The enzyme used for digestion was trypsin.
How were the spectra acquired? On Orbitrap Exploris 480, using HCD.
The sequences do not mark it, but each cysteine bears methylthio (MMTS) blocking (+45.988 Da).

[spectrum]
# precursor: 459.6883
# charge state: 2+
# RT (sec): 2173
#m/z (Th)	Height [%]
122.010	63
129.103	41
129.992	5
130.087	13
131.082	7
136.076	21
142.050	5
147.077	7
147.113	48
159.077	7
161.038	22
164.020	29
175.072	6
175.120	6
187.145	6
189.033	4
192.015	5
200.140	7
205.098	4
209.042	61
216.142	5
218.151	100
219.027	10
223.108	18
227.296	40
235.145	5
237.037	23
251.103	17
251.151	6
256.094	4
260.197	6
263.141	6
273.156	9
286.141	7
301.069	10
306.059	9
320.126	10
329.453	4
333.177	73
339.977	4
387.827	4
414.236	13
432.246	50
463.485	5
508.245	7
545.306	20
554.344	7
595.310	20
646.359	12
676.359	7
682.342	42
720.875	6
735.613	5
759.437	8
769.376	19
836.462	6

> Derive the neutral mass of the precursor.
917.362 Da. Working: subtract the proton mass 1.00728 from the m/z, then multiply by 2.

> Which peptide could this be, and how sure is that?
CSSYVN(deam)AK
Confidence: 99%

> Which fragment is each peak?
  122.010 a1
  129.103 y1-H2O
  130.087 y1-NH3
  136.076 immonium Y
  147.077 internal SS-CO
  147.113 y1
  175.072 internal SS
  200.140 y2-H2O
  209.042 a2
  218.151 y2
  219.027 b2-H2O
  223.108 internal SY-CO
  235.145 internal YV-CO
  237.037 b2
  251.103 internal SY
  263.141 internal YV
  286.141 internal VN(deam)A
  306.059 b3-H2O
  333.177 y3
  414.236 y4-H2O
  432.246 y4
  595.310 y5
  682.342 y6
  769.376 y7

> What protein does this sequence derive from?
Beta-glucosidase 23 (BGLU23, Q9SR37), residues 222 to 229; it is shared, with other genes numbering 2.